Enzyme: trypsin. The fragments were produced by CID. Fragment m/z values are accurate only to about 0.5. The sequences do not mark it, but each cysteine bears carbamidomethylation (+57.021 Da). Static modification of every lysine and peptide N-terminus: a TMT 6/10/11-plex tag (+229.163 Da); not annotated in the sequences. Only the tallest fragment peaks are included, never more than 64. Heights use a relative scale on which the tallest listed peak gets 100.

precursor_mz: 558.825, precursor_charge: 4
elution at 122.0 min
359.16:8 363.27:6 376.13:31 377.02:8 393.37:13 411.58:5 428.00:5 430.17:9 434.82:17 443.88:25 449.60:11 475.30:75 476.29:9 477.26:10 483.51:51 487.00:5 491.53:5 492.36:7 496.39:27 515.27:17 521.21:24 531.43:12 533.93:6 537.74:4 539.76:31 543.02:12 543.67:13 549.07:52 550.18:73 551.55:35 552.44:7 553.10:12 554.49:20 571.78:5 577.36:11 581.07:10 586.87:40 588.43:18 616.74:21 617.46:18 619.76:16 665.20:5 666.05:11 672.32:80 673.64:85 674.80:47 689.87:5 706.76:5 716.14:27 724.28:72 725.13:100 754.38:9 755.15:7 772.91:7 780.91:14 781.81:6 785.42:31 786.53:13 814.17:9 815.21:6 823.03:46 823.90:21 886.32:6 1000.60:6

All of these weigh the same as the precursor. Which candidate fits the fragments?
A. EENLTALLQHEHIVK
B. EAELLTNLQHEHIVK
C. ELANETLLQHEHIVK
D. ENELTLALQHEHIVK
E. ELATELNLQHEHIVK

Option B.

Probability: 0.99
Interpreted peaks: 376.13 [y1], 475.30 [y2], 588.43 [y3], 363.27 [y4^2], 496.39 [y6^2], 616.74 [y8^2], 673.64 [y9^2], 449.60 [y9^3], 724.28 [y10^2], 483.51 [y10^3], 780.91 [y11^2], 521.21 [y11^3], 430.17 [b2], 672.32 [b4], 785.42 [b5], 393.37 [b5^2], 886.32 [b6], 1000.60 [b7], 689.87 [b10^2], 754.38 [b11^2], 823.03 [b12^2], 549.07 [b12^3], 586.87 [b13^3], 554.49 [precursor-H2O^4], 377.02 [y1 iso1], 476.29 [y2 iso1], 786.53 [b5 iso1]